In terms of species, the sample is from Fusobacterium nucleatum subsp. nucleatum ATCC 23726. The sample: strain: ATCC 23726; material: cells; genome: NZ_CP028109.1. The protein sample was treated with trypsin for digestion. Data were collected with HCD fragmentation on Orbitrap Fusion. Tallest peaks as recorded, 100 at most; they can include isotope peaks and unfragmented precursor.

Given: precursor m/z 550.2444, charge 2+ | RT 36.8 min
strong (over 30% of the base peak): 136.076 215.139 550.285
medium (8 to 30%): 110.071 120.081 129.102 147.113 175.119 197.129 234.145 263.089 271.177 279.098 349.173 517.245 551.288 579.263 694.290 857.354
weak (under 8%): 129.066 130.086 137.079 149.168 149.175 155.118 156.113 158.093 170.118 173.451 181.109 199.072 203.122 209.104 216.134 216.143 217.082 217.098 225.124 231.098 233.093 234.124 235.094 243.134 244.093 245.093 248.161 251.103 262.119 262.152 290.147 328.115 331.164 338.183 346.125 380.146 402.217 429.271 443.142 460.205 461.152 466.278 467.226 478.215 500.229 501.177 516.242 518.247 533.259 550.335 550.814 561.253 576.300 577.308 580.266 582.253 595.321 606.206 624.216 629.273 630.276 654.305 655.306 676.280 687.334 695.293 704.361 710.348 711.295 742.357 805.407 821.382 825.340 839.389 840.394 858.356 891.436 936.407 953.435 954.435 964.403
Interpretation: EIYDTEDSK, firm, 99%
Modifications: none; Calculated monoisotopic mass: 1098.4717 Da; Intensity explained: 42%; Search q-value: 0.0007; Species: Fusobacterium nucleatum; Stretches of unproven order: E1-I2
Matched peaks:
ion	m/z
y1-H2O	129.102
y1-NH3	130.086
immonium Y	136.076
immonium Y+i	137.079
y1	147.113
internal DT-H2O	199.072
a2	215.139
y2-H2O	216.134
a2+i	216.143
internal DT	217.082
b2-H2O	225.124
y4-NH3²⁺	231.098
y2	234.145
b2	243.134
internal YD-CO	251.103
internal YD	279.098
internal DTE-H2O	328.115
y3-H2O	331.164
internal DTE	346.125
y3	349.173
internal YDT	380.146
y4-H2O	460.205
internal DTED	461.152
y4	478.215
y5-H2O	561.253
y5	579.263
y5+i	580.266
y6-H2O	676.280
y6	694.290
y6+i	695.293
y7	857.354
y7+i	858.356
Likely also present: FNEDEYRK, 2+, precursor 550.76. Ions: b2 262.119, y3 466.278, y4 595.321, y5 710.348, y6 839.389, y7 953.435